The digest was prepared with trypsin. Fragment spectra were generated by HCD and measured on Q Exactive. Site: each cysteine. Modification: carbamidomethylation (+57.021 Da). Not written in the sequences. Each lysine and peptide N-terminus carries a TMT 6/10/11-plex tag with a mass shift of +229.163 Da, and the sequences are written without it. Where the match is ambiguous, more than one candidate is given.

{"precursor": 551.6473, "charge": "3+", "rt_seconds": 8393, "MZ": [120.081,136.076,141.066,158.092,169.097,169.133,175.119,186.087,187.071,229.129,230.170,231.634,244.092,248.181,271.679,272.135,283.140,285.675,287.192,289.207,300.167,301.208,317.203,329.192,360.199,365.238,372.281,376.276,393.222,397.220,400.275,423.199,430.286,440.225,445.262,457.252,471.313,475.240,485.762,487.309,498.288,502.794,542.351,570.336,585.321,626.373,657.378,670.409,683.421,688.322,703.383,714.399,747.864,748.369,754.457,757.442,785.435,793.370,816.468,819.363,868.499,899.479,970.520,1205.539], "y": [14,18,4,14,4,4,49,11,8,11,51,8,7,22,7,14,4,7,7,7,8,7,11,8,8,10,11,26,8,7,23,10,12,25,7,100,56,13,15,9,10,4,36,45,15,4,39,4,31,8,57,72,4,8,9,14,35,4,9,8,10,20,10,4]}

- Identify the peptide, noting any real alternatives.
  GIAADGANALLPANR
Probability correct: 99%
Close rivals: none close

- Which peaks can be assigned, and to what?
  175.119 [y1] | 360.199 [y3] | 457.252 [y4] | 229.129 [y4 2+] | 570.336 [y5] | 285.675 [y5 2+] | 683.421 [y6] | 754.457 [y7] | 868.499 [y8] | 287.192 [b1] | 400.275 [b2] | 471.313 [b3] | 542.351 [b4] | 657.378 [b5] | 714.399 [b6] | 785.435 [b7] | 899.479 [b8] | 970.520 [b9] | 158.092 [y1-NH3] | 272.135 [y2-NH3] | 440.225 [y4-NH3] | 372.281 [a2] | 757.442 [a7] | 169.097 [int(PA)] | 186.087 [int(AN)] | 187.071 [int(AD)] | 244.092 [int(ADG)] | 283.140 [int(PAN)] | 230.170 [intact tag]